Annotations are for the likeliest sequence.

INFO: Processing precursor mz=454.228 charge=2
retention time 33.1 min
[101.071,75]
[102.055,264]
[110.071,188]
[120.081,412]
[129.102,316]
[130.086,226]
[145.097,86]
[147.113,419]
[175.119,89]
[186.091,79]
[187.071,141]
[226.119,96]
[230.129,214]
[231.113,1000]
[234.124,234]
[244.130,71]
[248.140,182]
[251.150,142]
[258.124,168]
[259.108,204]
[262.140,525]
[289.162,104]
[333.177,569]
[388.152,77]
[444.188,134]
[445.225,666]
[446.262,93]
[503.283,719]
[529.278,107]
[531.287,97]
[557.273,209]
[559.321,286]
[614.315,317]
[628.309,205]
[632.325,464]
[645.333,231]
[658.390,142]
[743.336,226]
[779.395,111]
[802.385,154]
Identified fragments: a1 101.07, immonium E 102.06, immonium F 120.08, y1-H2O 129.10, y1-NH3 130.09, y1 147.11, internal-EG 187.07, y2-H2O 244.13, a2 248.14, b2-H2O 258.12, b2-NH3 259.11, y2 262.14, y3 333.18, b3-NH3 388.15, b4-H2O 444.19, p-H2O++ 445.23, y4 446.26, y5 503.28, b5-H2O 557.27, y6-H2O 614.32, b6-H2O 628.31, y6 632.33, b7-H2O 743.34, y7 779.40
Putative peptide: QFEGLADK - very high, 99%
PTMs: none
Elemental formula: C40H62N10O14
Intensity explained: 68%
Backbone bonds with an ion: 7 of 7
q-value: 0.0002
Observed mass: 906.441 Da

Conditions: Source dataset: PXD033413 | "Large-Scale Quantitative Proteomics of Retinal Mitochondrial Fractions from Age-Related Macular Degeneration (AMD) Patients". Sample organism: Homo sapiens. Experimental condition: material: retinal pigment epithelium, organelle-enriched fraction; clinical group: early AMD (Minnesota Grading System stage 2). The protein sample was treated with trypsin for digestion. Analysis was carried out on Orbitrap Fusion Lumos.